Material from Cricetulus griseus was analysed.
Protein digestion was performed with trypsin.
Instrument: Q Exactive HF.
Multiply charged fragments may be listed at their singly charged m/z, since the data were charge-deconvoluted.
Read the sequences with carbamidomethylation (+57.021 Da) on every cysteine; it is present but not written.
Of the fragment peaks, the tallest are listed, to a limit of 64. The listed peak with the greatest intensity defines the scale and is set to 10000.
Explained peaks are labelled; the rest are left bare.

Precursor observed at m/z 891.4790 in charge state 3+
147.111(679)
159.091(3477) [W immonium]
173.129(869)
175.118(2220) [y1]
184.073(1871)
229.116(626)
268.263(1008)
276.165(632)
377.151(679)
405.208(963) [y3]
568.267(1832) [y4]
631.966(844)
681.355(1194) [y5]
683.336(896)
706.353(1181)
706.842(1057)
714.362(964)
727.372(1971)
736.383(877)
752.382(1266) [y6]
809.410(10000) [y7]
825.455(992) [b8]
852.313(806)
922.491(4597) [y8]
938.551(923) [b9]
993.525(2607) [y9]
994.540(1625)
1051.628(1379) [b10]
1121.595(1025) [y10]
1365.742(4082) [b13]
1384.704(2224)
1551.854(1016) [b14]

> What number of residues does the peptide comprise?
Number of residues: 24.

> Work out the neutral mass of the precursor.
2671.415 Da, the result of (m/z minus 1.00728) times 3.

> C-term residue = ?
Arginine, i.e. R.

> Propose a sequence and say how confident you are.
[Gln->pyro-Glu]-QALPPVVHLIQEGWQAIGALYTER, firm, 99%